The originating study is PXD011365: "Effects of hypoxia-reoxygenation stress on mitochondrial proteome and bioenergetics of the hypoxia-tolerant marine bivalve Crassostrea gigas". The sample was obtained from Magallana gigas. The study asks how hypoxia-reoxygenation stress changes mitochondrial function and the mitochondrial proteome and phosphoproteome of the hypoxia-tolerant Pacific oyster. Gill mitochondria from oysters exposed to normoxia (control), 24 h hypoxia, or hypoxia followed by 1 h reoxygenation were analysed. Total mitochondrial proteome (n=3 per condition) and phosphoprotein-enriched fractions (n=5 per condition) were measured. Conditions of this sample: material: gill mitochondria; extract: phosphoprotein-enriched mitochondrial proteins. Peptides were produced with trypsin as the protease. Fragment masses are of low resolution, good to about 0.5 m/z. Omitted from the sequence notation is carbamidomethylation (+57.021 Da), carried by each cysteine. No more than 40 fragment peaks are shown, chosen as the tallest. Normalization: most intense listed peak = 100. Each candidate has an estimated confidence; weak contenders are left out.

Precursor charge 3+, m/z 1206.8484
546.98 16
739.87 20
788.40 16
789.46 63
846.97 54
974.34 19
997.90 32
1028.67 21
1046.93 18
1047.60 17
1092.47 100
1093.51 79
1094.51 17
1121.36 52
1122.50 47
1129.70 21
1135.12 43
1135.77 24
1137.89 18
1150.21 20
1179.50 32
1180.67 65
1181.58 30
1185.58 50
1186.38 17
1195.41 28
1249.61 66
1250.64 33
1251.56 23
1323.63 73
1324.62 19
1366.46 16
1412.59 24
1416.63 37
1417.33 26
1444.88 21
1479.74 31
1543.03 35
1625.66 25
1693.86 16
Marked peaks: 546.98 -> y9++ | 739.87 -> y13++ | 788.40 -> b7 | 789.46 -> y14++ | 846.97 -> y15++ | 974.34 -> b8 | 997.90 -> y18++ | 1028.67 -> y27+++ | 1046.93 -> y19++ | 1092.47 -> y9 | 1093.51 -> y9 iso1 | 1121.36 -> b9 | 1135.12 -> y30+++ | 1179.50 -> y10 | 1185.58 -> y21++ | 1249.61 -> y23++ | 1250.64 -> y11 | 1251.56 -> y11 iso1 | 1412.59 -> b12 | 1625.66 -> b14
Top hit: SEGDFDHWFGAYNVGEDDVNNASPEEAEAYRK, probability 90%
Formula: C157H216N42O58 | Calculated monoisotopic mass: 3617.5244 Da | Error: -0.3 ppm | Intensity explained: 58% | Cleavages seen: 15 of 31 | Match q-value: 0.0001 | Neutral mass: 3617.523 Da